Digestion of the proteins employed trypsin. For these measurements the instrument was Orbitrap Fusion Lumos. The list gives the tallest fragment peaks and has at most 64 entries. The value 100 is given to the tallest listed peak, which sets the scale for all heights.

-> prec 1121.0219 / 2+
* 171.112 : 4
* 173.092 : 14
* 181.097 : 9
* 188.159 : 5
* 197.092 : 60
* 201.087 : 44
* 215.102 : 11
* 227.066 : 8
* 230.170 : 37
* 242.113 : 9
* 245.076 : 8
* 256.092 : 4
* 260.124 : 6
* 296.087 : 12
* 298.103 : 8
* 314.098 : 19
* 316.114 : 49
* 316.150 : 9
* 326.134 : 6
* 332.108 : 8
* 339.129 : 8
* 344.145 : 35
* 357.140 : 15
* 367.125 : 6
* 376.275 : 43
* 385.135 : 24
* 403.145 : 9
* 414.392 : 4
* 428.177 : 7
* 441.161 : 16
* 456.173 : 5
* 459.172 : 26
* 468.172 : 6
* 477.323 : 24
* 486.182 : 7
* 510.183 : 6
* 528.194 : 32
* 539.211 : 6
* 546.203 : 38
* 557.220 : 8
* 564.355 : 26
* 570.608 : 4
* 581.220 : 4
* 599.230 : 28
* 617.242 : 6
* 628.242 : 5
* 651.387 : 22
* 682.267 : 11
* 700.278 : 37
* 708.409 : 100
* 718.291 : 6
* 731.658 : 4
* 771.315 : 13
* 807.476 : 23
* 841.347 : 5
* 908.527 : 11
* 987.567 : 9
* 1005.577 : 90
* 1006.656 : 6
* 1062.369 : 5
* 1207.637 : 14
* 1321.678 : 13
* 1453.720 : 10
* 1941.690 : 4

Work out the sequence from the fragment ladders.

The precursor at m/z 1121.0219, charge 2+, has a neutral mass of 2240.029 Da.

y fragments, read from the C-terminus, starting with one water and one proton (19.018):
y1 376.275: +357.257 = K(+229.16)
y2 477.323: +101.048 = T
y3 564.355: +87.032 = S
y4 651.387: +87.032 = S
y5 708.409: +57.022 = G
y6 807.476: +99.067 = V
y7 908.527: +101.051 = T
y8 1005.577: +97.050 = P
y10 1207.637: +202.060 = a gap that fits A + M, or D + S (order open)
y11 1321.678: +114.041 = N
From the final y ion to the full peptide (MH+): 919.36 = a stretch that the mass alone does not identify

b-ion series, N-terminus onward, starting at 1.007 (a proton):
b2 215.102: +214.095 = a gap that fits D + V (order open)
b3 344.145: +129.043 = E
b4 459.172: +115.027 = D
b5 546.203: +87.031 = S
b6 617.242: +71.039 = A
b7 718.291: +101.049 = T

The complement of y 1321.678 lies 202.07 from b 718.291: a gap that fits A + M, or D + S (order open)

Sequence with mass gaps: {214.095}EDSAT{202.07}N{202.060}PTVGSSTK[TMT6plex].

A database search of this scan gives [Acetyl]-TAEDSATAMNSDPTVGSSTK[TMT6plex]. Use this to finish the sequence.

- [Acetyl]-TA: calculated 214.095, observed 214.095
- AM: calculated 202.078, observed 202.07
- SD: calculated 202.059, observed 202.060
Peptide mass: 2240.032 Da (calculated).

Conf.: 99%
Ion assignments: 376.275 -> y1 | 477.323 -> y2 | 564.355 -> y3 | 651.387 -> y4 | 708.409 -> y5 | 807.476 -> y6 | 908.527 -> y7 | 1005.577 -> y8 | 1207.637 -> y10 | 1321.678 -> y11 | 215.102 -> b2 | 344.145 -> b3 | 459.172 -> b4 | 546.203 -> b5 | 617.242 -> b6 | 718.291 -> b7 | 987.567 -> y8-H2O | 197.092 -> b2-H2O | 326.134 -> b3-H2O | 441.161 -> b4-H2O | 528.194 -> b5-H2O | 599.230 -> b6-H2O | 700.278 -> b7-H2O | 771.315 -> b8-H2O | 316.150 -> a3 | 173.092 -> int(AT) | 201.087 -> int(AE) | 227.066 -> int(ED-H2O) | 242.113 -> int(SAT-H2O) | 245.076 -> int(ED) | 260.124 -> int(SAT) | 298.103 -> int(AED-H2O) | 314.098 -> int(EDS-H2O) | 316.114 -> int(AED) | 332.108 -> int(EDS) | 403.145 -> int(AEDS) | 230.170 -> whole tag